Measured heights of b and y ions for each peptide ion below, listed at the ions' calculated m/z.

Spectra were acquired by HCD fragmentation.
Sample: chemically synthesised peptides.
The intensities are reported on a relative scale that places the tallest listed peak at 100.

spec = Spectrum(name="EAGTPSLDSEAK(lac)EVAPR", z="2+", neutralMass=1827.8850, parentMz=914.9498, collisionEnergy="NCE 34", mz=[175.12, 201.09, 258.11, 272.17, 343.21, 442.28, 571.32, 735.88, 771.44, 842.47, 971.52, 1058.55, 1173.57, 1286.66, 1373.69, 1470.74], i=[24, 9, 9, 34, 29, 13, 19, 18, 17, 27, 15, 51, 61, 24, 27, 100], assignment=["y1", "b2", "b3", "y2", "y3", "y4", "y5", "y13(2+)", "y6", "y7", "y8", "y9", "y10", "y11", "y12", "y13"])

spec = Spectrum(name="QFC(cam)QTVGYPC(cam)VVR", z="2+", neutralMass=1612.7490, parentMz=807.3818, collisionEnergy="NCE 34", mz=[175.12, 274.19, 276.13, 436.16, 630.34, 793.40, 850.42, 949.49, 1050.54, 1178.60, 1338.63], i=[48, 12, 6, 12, 58, 16, 100, 43, 42, 22, 34], assignment=["y1", "y2", "b2", "b3", "y5", "y6", "y7", "y8", "y9", "y10", "y11"])

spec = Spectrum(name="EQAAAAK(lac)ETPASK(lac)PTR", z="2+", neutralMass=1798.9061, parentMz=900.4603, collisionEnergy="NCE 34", mz=[175.12, 258.11, 329.15, 373.22, 400.18, 471.22, 542.26, 573.34, 660.37, 665.35, 731.40, 736.39, 742.37, 828.46, 871.42, 929.51, 1058.55, 1258.66, 1329.70, 1400.74, 1471.78, 1542.81], i=[16, 28, 27, 40, 10, 12, 7, 10, 12, 2, 4, 2, 5, 100, 3, 59, 78, 69, 74, 50, 20, 17], assignment=["y1", "b2", "b3", "y3", "b4", "b5", "b6", "y4", "y5", "y11(2+)", "y6", "y13(2+)", "b7", "y7", "b8", "y8", "y9", "y10", "y11", "y12", "y13", "y14"])

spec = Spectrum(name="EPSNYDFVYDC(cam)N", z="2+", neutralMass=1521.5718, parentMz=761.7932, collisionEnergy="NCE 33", mz=[133.06, 293.09, 408.12, 571.18, 591.24, 670.25, 706.27, 853.34, 952.40], i=[72, 100, 21, 9, 9, 6, 14, 22, 25], assignment=["y1", "y2", "y3", "y4", "b5", "y5", "b6", "b7", "b8"])